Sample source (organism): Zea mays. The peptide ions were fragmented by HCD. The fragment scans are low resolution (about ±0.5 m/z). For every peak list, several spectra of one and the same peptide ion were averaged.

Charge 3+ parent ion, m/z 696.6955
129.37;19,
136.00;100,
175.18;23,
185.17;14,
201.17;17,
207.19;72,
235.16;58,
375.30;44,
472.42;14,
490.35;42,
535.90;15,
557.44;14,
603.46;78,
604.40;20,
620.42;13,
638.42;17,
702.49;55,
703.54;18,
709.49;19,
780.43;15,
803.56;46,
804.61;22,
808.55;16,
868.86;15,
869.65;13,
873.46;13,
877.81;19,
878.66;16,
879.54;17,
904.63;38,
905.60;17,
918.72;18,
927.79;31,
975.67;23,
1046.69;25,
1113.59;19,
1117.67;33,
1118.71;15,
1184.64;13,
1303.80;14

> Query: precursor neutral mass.
By the relation M = (m/z − 1.00728) × 3, M is 2087.065 Da.

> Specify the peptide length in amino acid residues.
21 residues long.

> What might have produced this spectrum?
1) YAVGAGEHSVAAATTVLDLSR	99%

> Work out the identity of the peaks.
- 175.18: y1
- 375.30: y3
- 490.35: y4
- 603.46: y5
- 702.49: y6
- 803.56: y7
- 904.63: y8
- 975.67: y9
- 1046.69: y10
- 1117.67: y11
- 1303.80: y13
- 927.79: y19(2+)
- 235.16: b2
- 1113.59: b12
- 557.44: b12(2+)
- 1184.64: b13
- 472.42: y4-H2O
- 918.72: y19-H2O(2+)
- 207.19: a2
- 620.42: a7
- 136.00: imm Y
- 604.40: y5+i
- 703.54: y6+i
- 804.61: y7+i
- 905.60: y8+i
- 1118.71: y11+i

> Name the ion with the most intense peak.
m/z: 136.00 | Ion: imm Y | Description: the immonium ion of tyrosine